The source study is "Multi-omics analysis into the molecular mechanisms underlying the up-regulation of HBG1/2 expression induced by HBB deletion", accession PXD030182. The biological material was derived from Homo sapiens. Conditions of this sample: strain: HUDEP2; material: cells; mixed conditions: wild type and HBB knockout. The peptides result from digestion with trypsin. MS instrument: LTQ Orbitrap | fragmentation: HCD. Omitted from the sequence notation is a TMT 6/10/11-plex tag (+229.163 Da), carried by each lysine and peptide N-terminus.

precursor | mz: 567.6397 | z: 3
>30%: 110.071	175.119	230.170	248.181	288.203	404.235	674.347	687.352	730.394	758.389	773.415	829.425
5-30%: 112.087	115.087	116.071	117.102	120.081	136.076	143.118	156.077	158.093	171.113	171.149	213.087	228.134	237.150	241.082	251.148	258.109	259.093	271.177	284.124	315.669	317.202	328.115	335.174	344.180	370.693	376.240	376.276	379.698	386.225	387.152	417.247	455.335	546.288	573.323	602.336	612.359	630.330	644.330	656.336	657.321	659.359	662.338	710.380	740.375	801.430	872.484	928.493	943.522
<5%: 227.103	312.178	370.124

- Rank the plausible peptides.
  SSPEGAAVVQEELR
Reliability: 99%
Other possibilities: nothing close

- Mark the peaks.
  175.119 y1, 288.203 y2, 417.247 y3, 546.288 y4, 674.347 y5, 773.415 y6, 872.484 y7, 943.522 y8, 317.202 b1, 404.235 b2, 630.330 b4, 687.352 b5, 758.389 b6, 829.425 b7, 928.493 b8, 158.093 y1-NH3, 271.177 y2-NH3, 656.336 y5-H2O, 657.321 y5-NH3, 386.225 b2-H2O, 740.375 b6-H2O, 376.240 a2, 602.336 a4, 659.359 a5, 730.394 a6, 801.430 a7, 143.118 int(AV-CO), 171.113 int(AV), 227.103 int(PE), 228.134 int(VQ), 241.082 int(EE-H2O), 258.109 int(QE), 259.093 int(EE), 284.124 int(PEG), 387.152 int(QEE), 112.087 R-NH3 immonium, 230.170 intact tag

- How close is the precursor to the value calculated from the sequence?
  Error in ppm: +1.7 (calculated m/z 567.6387).

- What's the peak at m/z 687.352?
  Peak at m/z 687.352, assigned b5: the first 5 residues (SSPEG), charge 1+.

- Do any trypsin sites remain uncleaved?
  None present.

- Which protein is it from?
  Nesprin-3 (SYNE3, Q6ZMZ3), residues 718 to 731.